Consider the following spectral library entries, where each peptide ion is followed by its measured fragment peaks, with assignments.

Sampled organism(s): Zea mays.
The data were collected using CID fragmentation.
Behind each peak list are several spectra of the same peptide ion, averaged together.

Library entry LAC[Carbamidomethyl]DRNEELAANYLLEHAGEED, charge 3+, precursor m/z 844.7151
(245.075,166) = y2-H2O
(263.082,109) = y2
(449.145,103) = y4
(494.703,247) = b8^2
(520.184,132) = y5
(530.222,112)
(530.722,123)
(531.229,133)
(551.246,426) = b9^2
(566.238,142)
(586.764,630) = b10^2
(622.281,445) = b11^2
(645.278,149) = y11^2
(657.237,354) = y6
(671.294,164)
(671.786,67) = y12-H2O^2
(679.304,413) = b12^2
(679.800,533) = b12^2 iso1
(691.327,100)
(704.292,120)
(716.315,98) = y13^2
(738.321,141)
(746.838,122)
(747.330,155)
(748.341,174)
(753.320,86)
(757.349,116)
(758.011,102)
(760.835,600) = b13^2
(769.277,86)
(786.278,483) = y7
(794.861,176)
(800.362,104)
(808.859,114) = b14-NH3^2
(809.373,165) = b14-NH3^2 iso1
(817.376,293) = b14^2
(838.698,102) = prec-H2O^3
(839.031,251) = prec-NH3^3
(863.393,115)
(865.406,123) = b15-NH3^2
(879.406,111)
(899.363,999) = y8
(938.432,115) = b16^2
(945.924,85)
(989.408,163)
(1008.473,96)
(1012.444,594) = y9
(1042.468,140)
(1071.500,168)
(1101.484,179) = b9
(1127.992,128)
(1135.515,363) = b20^2
(1152.999,107)
(1172.522,183) = b10
(1175.504,223) = y10
(1200.536,125)
(1243.561,157) = b11
(1289.539,207) = y11
(1290.560,198) = y11 iso1
(1360.580,101) = y12
Reliability: 99%